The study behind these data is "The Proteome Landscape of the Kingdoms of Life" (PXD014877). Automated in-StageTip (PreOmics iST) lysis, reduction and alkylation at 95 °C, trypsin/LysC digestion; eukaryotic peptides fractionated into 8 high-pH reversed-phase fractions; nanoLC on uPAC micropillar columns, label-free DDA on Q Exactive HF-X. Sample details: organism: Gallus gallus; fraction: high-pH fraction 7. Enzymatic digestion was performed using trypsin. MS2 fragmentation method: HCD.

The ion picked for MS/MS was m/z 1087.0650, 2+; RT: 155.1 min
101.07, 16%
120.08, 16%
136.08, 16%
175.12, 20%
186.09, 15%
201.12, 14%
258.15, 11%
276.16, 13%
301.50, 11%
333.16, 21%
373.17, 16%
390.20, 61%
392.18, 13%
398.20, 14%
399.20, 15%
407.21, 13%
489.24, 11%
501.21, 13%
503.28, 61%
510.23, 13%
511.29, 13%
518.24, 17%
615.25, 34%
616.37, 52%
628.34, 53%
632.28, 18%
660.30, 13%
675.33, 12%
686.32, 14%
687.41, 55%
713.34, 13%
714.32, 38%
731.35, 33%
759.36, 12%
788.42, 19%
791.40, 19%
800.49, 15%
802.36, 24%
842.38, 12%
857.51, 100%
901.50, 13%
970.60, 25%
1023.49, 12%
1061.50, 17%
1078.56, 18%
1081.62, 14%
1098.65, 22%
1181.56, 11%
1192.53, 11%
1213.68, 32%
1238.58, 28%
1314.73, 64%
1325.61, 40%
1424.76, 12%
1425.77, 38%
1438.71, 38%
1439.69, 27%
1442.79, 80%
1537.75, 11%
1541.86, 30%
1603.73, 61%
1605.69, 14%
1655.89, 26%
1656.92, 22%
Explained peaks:
  857.51 y(8)
  1442.79 y(13)
  1314.73 y(12)
  503.28 y(4)
  390.20 y(3)
  687.41 y(6)
  616.37 y(5)
  714.32 b(7)-NH3
  1425.77 y(13)-NH3
  615.25 b(6)-NH3
  731.35 b(7)
  1213.68 y(11)
  1541.86 y(14)
  1655.89 y(15)
  970.60 y(9)
  1098.65 y(10)
  333.16 b(3)
  1078.56 p-NH3(2+)
  632.28 b(6)
  518.24 b(5)
  120.08 imm. F
  373.17 y(3)-NH3
  101.07 imm. Q
  186.09 internal GQ
  800.49 y(7)
  1081.62 y(10)-NH3
  713.34 b(7)-H2O
  276.16 y(2)
  501.21 b(5)-NH3
  842.38 b(8)-NH3
  1424.76 y(13)-H2O
  258.15 y(2)-H2O
Best match: FGQGQNVQTDQIGLALLNEK (prob. 99%)
PTMs: none
Chemical formula: C94H153N27O32
Calculated monoisotopic mass: 2172.1175 Da
Mass error: -0.9 ppm
Cleavages seen: 15 of 19
Species: Gallus gallus
Observed mass: 2172.115 Da
Residues the ladder does not order: F1-Q3, G4-Q5, E19-K20